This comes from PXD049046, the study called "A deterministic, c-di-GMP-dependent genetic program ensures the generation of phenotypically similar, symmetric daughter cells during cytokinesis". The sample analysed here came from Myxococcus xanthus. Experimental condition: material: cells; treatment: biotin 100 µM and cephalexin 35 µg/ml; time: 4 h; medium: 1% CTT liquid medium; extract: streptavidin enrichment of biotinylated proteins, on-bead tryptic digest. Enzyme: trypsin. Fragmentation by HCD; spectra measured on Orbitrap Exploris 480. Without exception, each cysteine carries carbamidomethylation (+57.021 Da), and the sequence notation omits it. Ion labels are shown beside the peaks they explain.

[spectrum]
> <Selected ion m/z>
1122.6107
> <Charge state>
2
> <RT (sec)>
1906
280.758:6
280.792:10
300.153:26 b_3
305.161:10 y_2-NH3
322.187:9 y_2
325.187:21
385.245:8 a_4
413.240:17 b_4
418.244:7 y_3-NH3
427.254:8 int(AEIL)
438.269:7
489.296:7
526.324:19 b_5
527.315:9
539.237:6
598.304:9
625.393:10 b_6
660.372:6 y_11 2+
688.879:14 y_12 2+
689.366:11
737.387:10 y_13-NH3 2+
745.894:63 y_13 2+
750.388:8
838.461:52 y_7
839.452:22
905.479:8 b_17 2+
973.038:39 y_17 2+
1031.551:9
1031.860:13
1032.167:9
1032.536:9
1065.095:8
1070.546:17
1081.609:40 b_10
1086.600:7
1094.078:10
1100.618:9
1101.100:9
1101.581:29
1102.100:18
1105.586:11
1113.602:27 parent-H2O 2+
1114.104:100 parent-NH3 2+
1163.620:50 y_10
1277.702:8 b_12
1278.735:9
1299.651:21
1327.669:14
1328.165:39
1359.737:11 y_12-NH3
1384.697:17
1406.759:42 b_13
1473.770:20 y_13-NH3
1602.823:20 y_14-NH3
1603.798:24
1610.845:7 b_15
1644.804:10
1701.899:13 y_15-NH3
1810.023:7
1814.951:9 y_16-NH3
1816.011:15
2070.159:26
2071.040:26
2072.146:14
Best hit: VAEILVENGRPVEFGQALFR
Conf.: 99%
Modified residues: none
Chemical formula: C102H162N28O29
Monoisotopic mass: 2243.2063 Da
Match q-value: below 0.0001
Residues whose order the peaks leave open: V1-E3, P11-V12, F14-G15, Q16-A17, F19-R20